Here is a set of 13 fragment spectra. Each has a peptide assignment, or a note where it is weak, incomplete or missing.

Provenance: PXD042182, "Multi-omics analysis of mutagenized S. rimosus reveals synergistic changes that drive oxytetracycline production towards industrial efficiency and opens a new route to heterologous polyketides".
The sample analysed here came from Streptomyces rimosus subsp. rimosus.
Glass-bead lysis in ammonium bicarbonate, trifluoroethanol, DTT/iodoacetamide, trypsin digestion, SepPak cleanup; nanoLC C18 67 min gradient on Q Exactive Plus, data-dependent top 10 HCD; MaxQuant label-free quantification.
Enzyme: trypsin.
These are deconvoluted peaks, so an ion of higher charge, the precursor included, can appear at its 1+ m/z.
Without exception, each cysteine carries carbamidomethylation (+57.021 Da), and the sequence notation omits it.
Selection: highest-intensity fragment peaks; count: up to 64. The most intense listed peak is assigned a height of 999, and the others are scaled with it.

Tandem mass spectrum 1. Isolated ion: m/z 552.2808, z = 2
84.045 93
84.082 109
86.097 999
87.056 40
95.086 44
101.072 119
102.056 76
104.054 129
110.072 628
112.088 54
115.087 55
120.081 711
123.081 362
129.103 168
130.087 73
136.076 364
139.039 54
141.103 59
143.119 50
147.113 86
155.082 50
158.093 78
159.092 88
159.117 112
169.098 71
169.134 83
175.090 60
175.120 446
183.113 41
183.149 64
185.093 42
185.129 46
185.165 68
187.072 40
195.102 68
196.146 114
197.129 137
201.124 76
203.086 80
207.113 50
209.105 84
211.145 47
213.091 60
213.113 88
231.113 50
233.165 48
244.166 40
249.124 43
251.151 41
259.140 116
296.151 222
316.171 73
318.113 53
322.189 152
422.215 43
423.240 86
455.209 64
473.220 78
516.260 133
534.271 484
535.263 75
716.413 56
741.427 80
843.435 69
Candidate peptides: no peptide assigned

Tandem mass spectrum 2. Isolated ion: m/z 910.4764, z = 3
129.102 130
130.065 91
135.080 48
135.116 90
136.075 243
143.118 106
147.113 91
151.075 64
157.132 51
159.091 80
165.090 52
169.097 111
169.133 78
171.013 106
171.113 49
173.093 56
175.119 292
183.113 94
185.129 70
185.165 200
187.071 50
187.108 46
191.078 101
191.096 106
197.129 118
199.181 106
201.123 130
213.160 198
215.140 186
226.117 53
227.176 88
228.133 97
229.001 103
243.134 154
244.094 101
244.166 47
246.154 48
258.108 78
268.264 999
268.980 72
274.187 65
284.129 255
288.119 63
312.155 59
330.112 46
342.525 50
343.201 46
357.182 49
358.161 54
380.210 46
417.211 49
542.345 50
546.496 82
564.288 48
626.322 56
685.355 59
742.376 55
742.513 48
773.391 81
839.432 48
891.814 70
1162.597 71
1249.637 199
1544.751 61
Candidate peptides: no reliable match

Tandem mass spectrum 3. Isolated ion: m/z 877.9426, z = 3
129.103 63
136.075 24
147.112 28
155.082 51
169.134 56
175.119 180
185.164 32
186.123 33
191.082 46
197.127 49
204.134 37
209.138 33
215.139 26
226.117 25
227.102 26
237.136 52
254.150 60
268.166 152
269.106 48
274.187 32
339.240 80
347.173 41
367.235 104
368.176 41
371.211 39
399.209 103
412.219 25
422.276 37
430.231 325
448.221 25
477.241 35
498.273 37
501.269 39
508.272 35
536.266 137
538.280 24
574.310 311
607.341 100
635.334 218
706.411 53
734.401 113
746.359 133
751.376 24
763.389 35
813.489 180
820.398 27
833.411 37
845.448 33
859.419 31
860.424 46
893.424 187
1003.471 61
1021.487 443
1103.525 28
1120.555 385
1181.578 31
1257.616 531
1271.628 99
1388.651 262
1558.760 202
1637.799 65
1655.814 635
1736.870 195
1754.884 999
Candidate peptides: no confident match

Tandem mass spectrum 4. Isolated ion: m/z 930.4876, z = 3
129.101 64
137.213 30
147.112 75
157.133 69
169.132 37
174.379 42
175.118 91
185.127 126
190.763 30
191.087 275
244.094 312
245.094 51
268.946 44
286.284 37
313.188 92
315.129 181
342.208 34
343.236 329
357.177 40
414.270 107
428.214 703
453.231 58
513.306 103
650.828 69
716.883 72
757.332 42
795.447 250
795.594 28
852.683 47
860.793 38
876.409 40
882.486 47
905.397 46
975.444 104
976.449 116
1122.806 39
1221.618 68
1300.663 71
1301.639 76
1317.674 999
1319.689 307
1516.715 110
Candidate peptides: unknown

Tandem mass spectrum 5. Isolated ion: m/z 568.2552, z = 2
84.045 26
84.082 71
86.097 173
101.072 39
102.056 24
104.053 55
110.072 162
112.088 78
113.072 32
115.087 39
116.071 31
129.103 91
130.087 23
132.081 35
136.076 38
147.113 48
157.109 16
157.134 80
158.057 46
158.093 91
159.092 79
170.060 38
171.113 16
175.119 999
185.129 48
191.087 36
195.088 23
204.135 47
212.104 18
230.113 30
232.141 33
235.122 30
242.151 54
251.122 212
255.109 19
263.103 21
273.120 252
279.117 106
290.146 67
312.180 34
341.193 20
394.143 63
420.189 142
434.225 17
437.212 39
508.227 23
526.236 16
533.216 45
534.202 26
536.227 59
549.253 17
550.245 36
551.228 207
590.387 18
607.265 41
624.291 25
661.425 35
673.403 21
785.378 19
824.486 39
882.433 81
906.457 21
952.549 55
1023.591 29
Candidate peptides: unidentified

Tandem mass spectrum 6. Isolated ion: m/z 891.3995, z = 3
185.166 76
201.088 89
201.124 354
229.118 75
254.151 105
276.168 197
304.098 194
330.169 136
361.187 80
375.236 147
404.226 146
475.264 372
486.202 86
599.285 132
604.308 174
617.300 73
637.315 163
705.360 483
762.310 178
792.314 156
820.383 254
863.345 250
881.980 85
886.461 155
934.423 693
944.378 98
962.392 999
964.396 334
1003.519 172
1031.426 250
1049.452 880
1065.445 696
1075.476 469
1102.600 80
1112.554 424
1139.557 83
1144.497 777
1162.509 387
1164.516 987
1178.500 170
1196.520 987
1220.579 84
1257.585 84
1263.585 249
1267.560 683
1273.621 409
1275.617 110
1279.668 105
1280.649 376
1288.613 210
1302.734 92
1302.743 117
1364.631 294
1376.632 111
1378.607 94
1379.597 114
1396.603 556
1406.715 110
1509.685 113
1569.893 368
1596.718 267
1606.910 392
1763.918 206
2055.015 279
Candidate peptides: not identified

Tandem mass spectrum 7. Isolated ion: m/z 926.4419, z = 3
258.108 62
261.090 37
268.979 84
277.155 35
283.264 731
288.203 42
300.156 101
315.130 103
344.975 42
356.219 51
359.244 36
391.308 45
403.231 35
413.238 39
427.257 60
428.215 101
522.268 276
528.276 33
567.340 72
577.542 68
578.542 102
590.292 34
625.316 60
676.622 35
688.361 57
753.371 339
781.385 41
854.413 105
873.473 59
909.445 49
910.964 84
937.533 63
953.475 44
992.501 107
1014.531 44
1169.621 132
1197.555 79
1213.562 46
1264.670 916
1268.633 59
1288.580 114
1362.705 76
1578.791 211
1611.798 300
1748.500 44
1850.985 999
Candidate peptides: unknown

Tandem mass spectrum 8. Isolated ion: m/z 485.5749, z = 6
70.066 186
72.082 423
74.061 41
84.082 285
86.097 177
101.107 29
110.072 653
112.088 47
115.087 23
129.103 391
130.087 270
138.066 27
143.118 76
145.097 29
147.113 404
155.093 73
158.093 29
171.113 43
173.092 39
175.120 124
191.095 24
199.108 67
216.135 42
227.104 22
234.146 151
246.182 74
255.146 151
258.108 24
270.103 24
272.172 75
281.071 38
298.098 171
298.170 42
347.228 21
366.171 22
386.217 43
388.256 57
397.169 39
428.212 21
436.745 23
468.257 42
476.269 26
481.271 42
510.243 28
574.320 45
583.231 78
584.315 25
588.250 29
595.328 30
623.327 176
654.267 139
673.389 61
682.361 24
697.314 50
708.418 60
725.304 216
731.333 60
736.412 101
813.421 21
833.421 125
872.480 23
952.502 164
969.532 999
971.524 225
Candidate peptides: no confident match

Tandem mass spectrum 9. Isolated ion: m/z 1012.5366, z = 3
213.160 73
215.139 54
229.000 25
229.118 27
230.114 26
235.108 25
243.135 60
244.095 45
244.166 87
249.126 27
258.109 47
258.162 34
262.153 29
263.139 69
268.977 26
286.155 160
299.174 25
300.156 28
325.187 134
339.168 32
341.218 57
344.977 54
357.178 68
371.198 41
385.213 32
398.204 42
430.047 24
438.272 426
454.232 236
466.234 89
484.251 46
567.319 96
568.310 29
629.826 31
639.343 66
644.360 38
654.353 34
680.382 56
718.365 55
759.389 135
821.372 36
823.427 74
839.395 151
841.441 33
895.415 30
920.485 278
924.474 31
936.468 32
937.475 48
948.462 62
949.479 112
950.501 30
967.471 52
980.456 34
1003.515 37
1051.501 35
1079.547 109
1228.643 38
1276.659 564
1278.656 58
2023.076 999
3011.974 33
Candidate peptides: not identified

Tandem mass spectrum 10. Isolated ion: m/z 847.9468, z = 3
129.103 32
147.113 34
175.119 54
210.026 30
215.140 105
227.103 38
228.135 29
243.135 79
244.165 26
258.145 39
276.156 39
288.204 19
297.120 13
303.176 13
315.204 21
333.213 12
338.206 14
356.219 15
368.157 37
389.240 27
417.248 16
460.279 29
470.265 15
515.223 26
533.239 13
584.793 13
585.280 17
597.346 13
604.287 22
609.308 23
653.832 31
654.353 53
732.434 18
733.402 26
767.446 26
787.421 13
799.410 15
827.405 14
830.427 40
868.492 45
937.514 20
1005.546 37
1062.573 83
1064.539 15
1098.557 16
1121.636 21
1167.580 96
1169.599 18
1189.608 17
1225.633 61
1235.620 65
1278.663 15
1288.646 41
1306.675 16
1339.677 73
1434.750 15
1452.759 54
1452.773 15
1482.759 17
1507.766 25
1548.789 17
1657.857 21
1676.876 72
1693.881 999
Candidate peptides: none found

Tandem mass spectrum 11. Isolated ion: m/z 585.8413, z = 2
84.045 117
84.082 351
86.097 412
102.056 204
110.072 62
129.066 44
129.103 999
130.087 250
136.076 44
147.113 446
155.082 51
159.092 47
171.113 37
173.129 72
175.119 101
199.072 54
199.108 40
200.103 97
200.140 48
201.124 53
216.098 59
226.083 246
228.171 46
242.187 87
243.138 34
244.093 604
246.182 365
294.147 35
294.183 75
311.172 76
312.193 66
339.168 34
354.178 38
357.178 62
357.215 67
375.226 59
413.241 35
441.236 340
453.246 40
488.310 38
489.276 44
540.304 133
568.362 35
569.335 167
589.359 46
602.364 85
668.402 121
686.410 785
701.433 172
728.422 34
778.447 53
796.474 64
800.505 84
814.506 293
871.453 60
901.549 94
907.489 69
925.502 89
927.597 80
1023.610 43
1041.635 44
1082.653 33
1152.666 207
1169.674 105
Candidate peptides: no reliable match

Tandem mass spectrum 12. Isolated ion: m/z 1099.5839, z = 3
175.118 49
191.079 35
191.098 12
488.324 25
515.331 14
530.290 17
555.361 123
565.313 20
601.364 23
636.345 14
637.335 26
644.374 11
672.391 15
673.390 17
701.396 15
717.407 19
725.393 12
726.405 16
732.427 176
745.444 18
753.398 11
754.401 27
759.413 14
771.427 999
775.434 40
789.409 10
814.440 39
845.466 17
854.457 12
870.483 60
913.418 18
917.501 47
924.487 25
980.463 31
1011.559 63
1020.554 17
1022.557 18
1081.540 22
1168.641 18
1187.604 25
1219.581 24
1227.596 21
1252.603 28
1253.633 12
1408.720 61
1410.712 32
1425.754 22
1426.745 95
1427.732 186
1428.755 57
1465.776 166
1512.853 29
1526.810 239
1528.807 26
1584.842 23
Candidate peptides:
1) VVDLGGSAAVNLSASVTDVLLLPGGEEDRRMR, 45%
Marked peaks:
175.118	y1
771.427	y13(2+)
1410.712	y12-18
1426.745	y28-18(2+)
1428.755	y12

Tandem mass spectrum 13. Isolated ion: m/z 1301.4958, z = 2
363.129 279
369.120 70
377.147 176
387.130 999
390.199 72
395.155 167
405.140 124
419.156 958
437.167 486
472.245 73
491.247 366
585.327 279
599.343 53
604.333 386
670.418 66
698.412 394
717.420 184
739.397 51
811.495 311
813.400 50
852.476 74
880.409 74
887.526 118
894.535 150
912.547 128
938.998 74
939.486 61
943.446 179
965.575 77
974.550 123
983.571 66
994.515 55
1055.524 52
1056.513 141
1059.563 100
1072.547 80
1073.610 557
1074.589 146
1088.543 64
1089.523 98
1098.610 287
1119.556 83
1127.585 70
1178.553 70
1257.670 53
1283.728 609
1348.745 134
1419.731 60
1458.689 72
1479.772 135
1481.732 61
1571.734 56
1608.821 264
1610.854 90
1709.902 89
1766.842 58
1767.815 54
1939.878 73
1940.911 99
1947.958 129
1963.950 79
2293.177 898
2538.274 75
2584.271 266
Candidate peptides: no confident match